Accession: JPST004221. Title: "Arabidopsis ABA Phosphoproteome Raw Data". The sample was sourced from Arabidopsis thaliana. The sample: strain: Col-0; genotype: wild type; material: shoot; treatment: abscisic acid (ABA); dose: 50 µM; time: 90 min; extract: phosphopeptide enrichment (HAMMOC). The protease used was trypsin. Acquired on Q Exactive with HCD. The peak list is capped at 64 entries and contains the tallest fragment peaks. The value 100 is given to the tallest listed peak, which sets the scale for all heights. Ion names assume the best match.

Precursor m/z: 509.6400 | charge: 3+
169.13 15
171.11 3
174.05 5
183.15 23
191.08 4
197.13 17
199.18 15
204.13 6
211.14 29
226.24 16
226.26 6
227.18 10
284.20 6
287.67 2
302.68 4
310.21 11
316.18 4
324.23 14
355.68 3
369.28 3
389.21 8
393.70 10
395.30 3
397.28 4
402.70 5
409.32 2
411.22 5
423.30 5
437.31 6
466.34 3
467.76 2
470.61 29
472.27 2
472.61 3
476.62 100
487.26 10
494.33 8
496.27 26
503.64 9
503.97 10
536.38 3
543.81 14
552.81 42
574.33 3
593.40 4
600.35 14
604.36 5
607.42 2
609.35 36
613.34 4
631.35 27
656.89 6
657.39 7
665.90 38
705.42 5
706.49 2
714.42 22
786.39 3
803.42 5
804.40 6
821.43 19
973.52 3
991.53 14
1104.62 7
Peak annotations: 204.13 = y2, 389.21 = y4, 574.33 = y6, 287.67 = y6++, 631.35 = y7, 316.18 = y7++, 821.43 = y8, 411.22 = y8++, 467.76 = y9++, 991.53 = y10, 496.27 = y10++, 1104.62 = y11, 552.81 = y11++, 609.35 = y12++, 665.90 = y13++, 714.42 = y14++, 476.62 = y14+++, 197.13 = b2, 310.21 = b3, 423.30 = b4, 536.38 = b5, 593.40 = b6, 706.49 = b7, 804.40 = y8-NH3, 402.70 = y8-NH3++, 169.13 = a2, 395.30 = a4, 503.64 = precursor-H2O+++, 503.97 = precursor-NH3+++, 171.11 = LG internal, 183.15 = PL-CO internal, 199.18 = LI-CO internal, 211.14 = PL internal, 227.18 = LI internal, 284.20 = ILG internal, 324.23 = PLI internal, 397.28 = LILG internal, 437.31 = PLIL internal, 494.33 = PLILG internal, 607.42 = PLILGI internal
Proposed peptide: VPLILGIW(kyn)GGKGQGK (probable)
Mods: oxidation to kynurenine on W8
Molecular formula: C71H119N19O18
Calculated mass: 1525.8980 Da
Mass error: +0.1 ppm
Cleavages seen: 11 of 14
Observed mass: 1525.898 Da
Stretches of unproven order: G10-K11, G12-Q13, G14-K15